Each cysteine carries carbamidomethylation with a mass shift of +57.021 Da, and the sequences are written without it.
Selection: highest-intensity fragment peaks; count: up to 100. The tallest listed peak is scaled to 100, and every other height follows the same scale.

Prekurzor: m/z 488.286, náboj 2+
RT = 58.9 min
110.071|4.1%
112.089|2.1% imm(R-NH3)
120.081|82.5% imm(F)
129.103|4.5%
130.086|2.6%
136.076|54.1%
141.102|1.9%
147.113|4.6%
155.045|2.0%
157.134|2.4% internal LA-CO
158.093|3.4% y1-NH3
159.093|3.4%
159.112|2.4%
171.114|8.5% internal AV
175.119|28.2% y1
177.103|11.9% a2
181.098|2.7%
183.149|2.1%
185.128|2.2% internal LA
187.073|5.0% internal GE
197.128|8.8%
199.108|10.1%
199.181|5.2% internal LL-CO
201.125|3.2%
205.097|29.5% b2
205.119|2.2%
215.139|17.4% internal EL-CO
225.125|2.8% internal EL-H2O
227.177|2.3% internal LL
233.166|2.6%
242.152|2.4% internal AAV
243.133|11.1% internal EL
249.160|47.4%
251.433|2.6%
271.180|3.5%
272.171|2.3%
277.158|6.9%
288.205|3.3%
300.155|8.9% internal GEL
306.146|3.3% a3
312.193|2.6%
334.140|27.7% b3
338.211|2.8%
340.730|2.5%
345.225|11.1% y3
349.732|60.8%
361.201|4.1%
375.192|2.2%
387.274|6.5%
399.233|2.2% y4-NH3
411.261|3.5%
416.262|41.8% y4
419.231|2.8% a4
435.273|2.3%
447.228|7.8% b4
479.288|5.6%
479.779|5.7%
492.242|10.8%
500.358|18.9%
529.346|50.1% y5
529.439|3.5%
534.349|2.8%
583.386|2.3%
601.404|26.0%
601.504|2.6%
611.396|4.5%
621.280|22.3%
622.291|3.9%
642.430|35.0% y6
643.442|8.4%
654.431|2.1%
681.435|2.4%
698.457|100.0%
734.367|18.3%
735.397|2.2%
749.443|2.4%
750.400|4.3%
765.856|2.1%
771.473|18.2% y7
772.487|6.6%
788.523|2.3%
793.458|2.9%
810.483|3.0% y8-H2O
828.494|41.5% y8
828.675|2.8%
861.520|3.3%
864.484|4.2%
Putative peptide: FGELLAAVR, 99%
Mods: none
Intensity explained: 47%
Bond coverage: 7 of 8
From protein: Tripartite motif-containing protein 16 (Trim16, Q99PP9)
Protein positions: 211-219
Species: Mus musculus
Measured neutral mass: 974.557 Da
Order not shown by the fragments: A7-V8
Apparently also in the isolation window: LYPTLVIR/2 at m/z 487.81, with 288.21 [y2]; 387.27 [y3]; 500.36 [y4]; 601.40 [y5]; 698.46 [y6]; 861.52 [y7]

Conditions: The origin of the sample is Mus musculus. Nuclear/cytoplasmic protein kit extraction, sonication, acetone precipitation, trypsin digestion, DTT/IAA; nanoLC (EASY-nLC 1200, 25 cm C18, 90 min gradient) on Orbitrap Exploris 480 with FAIMS (-45/-65 V), DDA top-25 HCD. Sample conditions: material: primary myoblasts; genotype: floxed control (Tnf flox); time: 2 days differentiation; extract: cytoplasmic protein fraction. Protein cleavage by trypsin. The instrument was Orbitrap Exploris 480, and the fragmentation method was HCD.